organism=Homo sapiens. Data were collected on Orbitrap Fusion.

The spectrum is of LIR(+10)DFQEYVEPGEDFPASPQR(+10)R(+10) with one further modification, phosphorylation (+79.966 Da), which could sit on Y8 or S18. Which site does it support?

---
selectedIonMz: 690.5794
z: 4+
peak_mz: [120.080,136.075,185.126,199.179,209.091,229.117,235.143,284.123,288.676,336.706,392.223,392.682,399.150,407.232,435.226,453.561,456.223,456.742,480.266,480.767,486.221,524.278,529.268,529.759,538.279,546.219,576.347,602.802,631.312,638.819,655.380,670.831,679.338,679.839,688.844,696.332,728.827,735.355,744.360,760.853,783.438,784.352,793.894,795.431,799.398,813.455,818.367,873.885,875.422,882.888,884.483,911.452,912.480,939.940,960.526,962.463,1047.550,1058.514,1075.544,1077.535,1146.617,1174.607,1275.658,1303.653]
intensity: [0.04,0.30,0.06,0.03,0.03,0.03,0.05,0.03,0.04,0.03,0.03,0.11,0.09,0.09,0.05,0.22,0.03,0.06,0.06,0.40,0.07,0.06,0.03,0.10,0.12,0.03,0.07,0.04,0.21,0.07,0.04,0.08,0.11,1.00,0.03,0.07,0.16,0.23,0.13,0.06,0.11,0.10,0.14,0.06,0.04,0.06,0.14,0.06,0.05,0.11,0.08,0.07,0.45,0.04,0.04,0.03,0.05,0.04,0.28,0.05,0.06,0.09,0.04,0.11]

Modification at S18 explains y8^2 at 529.759, y12^2 at 728.827 and b10 at 1303.653; modification at Y8 does not. The modification is assigned to S18: LIR(+10)DFQEYVEPGEDFPAS(ph)PQR(+10)R(+10).

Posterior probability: 0.99
Matched peaks:
imm F	120.080
imm Y	136.075
y1	185.126
a2	199.179
VE internal	229.117
EPG internal	284.123
y4^2	288.676
b6^2	392.223
PGED internal	399.150
y7-H3PO4^2	407.232
y7^2	456.223
b7^2	456.742
y8-H3PO4^2	480.767
y12^3	486.221
b8-H2O^2	529.268
y8^2	529.759
b8^2	538.279
PGEDF internal	546.219
y4	576.347
y10-H3PO4^2	602.802
y11-H3PO4^2	631.312
b5	655.380
y12-H3PO4^2	679.839
y12^2	728.827
y13-H3PO4^2	744.360
b6	783.438
y13-H2O^2	784.352
b13^2	793.894
y7-H3PO4	813.455
y15-H3PO4^2	875.422
a7	884.483
y7	911.452
b7	912.480
y16-H3PO4^2	939.940
y8-H3PO4	960.526
a8	1047.550
y8	1058.514
b8	1075.544
y18-H3PO4^2	1077.535
a9	1146.617
b9	1174.607
a10	1275.658
b10	1303.653